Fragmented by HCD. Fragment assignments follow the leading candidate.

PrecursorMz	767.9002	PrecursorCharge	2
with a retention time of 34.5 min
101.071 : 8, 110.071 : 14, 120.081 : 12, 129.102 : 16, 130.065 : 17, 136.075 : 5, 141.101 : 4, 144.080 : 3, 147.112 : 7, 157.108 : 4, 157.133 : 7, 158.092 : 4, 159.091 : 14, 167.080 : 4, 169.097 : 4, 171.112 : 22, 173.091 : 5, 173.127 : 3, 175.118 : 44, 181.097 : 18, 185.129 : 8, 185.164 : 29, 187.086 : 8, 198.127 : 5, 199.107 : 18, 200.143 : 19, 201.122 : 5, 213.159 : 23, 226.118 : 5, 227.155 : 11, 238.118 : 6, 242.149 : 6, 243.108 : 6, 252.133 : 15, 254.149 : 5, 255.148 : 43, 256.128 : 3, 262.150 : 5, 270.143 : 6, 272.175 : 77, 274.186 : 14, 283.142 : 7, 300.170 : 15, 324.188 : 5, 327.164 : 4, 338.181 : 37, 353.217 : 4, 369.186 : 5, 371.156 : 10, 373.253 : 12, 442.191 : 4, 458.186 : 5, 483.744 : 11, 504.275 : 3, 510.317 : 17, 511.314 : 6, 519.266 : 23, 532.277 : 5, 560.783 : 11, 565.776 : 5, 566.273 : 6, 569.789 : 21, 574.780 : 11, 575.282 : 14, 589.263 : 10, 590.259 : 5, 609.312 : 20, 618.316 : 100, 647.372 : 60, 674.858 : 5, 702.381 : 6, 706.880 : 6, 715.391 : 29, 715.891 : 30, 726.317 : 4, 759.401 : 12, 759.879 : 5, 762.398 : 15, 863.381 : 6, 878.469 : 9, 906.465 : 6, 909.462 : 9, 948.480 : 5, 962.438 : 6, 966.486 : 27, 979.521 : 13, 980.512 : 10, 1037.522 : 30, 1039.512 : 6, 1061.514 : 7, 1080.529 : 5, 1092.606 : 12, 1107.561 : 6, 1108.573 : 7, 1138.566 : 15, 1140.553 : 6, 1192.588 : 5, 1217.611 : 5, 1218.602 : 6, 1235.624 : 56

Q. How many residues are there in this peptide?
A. 13 residues.

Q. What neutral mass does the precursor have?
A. By the relation M = (m/z − 1.00728) × 2, M is 1533.786 Da.

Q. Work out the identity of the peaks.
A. 175.118 = y1 +R | 274.186 = y2 +V | 373.253 = y3 +V | 510.317 = y4 +H | 647.372 = y5 +H | 762.398 = y6 +D | 909.462 = y7 +F | 966.486 = y8 +G | 483.744 = y8^2 | 1037.522 = y9 +A | 519.266 = y9^2 | 1138.566 = y10 +T | 569.789 = y10^2 | 1235.624 = y11 +P | 618.316 = y11^2 | 674.858 = y12^2 +L | 300.170 = b2 +WL | 157.108 = y1-H2O | 158.092 = y1-NH3 | 948.480 = y8-H2O | 560.783 = y10-H2O^2 | 1217.611 = y11-H2O | 1218.602 = y11-NH3 | 609.312 = y11-H2O^2 | 272.175 = a2 | 171.112 = PT-CO internal | 173.091 = TA internal | 181.097 = PT-H2O internal | 199.107 = PT internal | 252.133 = PTA-H2O internal | 270.143 = PTA internal | 327.164 = PTAG internal | 589.263 = PTAGFD internal | 110.071 = Imm-H | 120.081 = Imm-F | 159.091 = Imm-W

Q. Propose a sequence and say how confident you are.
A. WLPTAGFDHHVVR
Chance of being right: 99%

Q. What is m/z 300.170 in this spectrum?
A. m/z 300.170 is b2: the first 2 residues (WL), charge 1+.

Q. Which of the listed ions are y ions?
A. y1, y2, y3, y4, y5, y6, y7, y8, y9, y10, y11 and y12.

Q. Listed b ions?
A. b2.

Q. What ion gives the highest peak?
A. mz=618.316; ion=y11^2; description=the last 11 residues (PTAGFDHHVVR), charge 2+